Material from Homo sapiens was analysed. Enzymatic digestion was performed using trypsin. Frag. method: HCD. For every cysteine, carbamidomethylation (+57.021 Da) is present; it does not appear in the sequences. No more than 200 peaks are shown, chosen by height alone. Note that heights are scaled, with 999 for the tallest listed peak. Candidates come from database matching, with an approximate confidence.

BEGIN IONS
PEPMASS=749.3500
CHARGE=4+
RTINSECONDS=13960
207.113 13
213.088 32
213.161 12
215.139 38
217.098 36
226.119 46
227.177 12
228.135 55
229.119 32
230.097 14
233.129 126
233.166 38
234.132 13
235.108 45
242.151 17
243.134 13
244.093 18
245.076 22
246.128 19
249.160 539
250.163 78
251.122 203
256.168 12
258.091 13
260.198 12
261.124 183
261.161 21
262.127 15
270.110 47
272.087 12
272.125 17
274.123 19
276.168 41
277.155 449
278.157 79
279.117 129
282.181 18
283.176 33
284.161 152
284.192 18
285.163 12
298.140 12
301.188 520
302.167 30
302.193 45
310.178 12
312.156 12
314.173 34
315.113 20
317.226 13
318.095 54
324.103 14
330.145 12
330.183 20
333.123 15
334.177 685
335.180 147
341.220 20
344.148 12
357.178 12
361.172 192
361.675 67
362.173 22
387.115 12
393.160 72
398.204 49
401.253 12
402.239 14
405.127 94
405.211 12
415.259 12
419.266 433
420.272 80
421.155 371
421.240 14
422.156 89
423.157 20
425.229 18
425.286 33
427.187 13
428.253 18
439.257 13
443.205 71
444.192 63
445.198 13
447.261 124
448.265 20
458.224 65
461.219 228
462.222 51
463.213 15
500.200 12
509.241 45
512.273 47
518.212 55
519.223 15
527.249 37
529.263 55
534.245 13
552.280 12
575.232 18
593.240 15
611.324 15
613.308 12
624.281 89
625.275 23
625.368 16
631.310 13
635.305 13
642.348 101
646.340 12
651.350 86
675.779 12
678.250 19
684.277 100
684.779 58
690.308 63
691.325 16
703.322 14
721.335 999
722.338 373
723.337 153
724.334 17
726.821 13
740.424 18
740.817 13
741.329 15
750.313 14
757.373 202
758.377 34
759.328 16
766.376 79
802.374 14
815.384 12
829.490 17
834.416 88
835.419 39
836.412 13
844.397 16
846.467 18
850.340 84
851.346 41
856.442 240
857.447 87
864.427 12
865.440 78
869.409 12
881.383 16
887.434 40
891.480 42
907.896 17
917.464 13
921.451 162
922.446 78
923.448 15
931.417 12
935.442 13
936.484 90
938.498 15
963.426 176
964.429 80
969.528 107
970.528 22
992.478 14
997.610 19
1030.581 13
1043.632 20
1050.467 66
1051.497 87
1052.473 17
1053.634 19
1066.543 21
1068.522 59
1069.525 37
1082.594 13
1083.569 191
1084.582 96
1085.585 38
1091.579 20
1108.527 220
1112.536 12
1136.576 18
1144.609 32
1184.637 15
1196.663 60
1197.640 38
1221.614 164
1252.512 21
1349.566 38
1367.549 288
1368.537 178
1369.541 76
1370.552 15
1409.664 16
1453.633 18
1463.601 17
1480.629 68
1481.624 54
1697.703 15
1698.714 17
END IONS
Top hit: YLGIPGDKEYCISSDDLFSLPYCPGK [0.90]
PTMs: only the fixed ones
Molecular formula: C135H200N30O43S2
Monoisotopic mass: 2993.3827 Da
Matched intensity: 58%
Backbone bonds with an ion: 10 of 25
Protein: Thioredoxin reductase 1, cytoplasmic (TXNRD1, Q16881)
Residues: 317-342
Organism: Homo sapiens
Measured neutral mass: 2993.371 Da
Marked peaks: [(207.113, "internal-FS-CO"), (217.098, "internal-FS-H2O"), (229.119, "internal-DL"), (230.097, "internal-CP-CO"), (233.129, "internal-PY-CO"), (233.166, "internal-LF-CO"), (234.132, "internal-PY-CO M+1"), (235.108, "internal-FS"), (246.128, "internal-CI-CO"), (249.160, "a2"), (250.163, "a2 M+1"), (258.091, "internal-CP"), (261.124, "internal-PY"), (261.161, "internal-LF"), (262.127, "internal-PY M+1"), (270.110, "internal-PGD"), (274.123, "internal-CI"), (277.155, "b2"), (278.157, "b2 M+1"), (283.176, "y3-H2O"), (284.161, "y3-NH3"), (285.163, "y3-NH3 M+1"), (301.188, "y3"), (302.193, "y3 M+1"), (315.113, "internal-CPG"), (318.095, "internal-SDD"), (324.103, "internal-YC"), (334.177, "b3"), (335.180, "b3 M+1"), (344.148, "internal-DDL"), (361.172, "y6²⁺"), (361.675, "y6²⁺ M+1"), (362.173, "y6²⁺ M+2"), (398.204, "internal-PGDK"), (405.127, "internal-SSDD"), (419.266, "a4"), (420.272, "a4 M+1"), (421.155, "internal-PYC"), (422.156, "internal-PYC M+1"), (423.157, "internal-PYC M+2"), (443.205, "y4-H2O"), (444.192, "y4-NH3"), (445.198, "y4-NH3 M+1"), (447.261, "b4"), (448.265, "b4 M+1"), (461.219, "y4"), (462.222, "y4 M+1"), (527.249, "internal-PGDKE"), (575.232, "internal-PYCPG"), (624.281, "y5"), (690.308, "internal-PGDKEY"), (721.335, "y6"), (722.338, "y6 M+1"), (723.337, "y6 M+2"), (741.329, "y13-NH3²⁺"), (834.416, "y7"), (835.419, "y7 M+1"), (921.451, "y8"), (922.446, "y8 M+1"), (923.448, "y8 M+2"), (1051.497, "y9-NH3"), (1068.522, "y9"), (1069.525, "y9 M+1")]